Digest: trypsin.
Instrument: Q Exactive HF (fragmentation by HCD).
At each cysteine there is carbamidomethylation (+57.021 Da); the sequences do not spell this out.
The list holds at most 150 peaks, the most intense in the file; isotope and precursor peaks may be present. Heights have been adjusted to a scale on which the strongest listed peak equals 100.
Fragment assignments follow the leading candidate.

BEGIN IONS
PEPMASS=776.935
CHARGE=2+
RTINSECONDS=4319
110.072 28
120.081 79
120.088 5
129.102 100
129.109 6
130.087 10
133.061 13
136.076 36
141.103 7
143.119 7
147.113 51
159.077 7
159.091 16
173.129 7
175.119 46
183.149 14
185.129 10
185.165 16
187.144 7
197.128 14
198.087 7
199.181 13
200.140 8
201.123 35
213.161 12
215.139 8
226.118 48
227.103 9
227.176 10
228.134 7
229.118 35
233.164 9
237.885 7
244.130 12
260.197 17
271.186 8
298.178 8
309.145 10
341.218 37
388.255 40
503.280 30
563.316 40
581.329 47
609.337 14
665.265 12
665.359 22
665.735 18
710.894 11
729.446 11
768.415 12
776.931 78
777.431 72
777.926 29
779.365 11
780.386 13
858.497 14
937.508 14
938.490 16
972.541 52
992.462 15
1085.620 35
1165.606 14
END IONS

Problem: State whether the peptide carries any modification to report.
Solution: Yes, it bears cyclisation to pyroglutamate on the N-terminus.

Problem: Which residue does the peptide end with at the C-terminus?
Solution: Lysine, written K.

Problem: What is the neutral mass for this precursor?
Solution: In daltons, 1551.855, from (m/z − 1.00728) × 2.

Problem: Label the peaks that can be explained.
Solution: 129.102 is y1-H2O, 130.087 is y1-NH3, 147.113 is y1, 197.128 is a2, 260.197 is y2, 388.255 is y4, 503.280 is y5, 563.316 is b5-H2O, 581.329 is b5, 729.446 is y7, 768.415 is precursor-NH3²⁺, 776.931 is precursor²⁺, 777.431 is precursor²⁺+i, 777.926 is precursor²⁺+2i, 858.497 is y8, 937.508 is b8, 972.541 is y9, 1085.620 is y10, 1165.606 is b10

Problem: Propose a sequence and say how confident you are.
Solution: (-17.03)-QLDKLNELLDGALK
Match confidence: secure

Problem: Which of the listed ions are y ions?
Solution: y1, y2, y4, y5, y7, y8, y9 and y10.

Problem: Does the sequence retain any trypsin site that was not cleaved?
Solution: Yes; the enzyme missed 1, after K4.

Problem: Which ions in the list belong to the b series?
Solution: b5, b8 and b10.

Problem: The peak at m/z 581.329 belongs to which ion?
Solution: m/z 581.329 is due to b5, that is, the first 5 residues (QLDKL), charge 1+.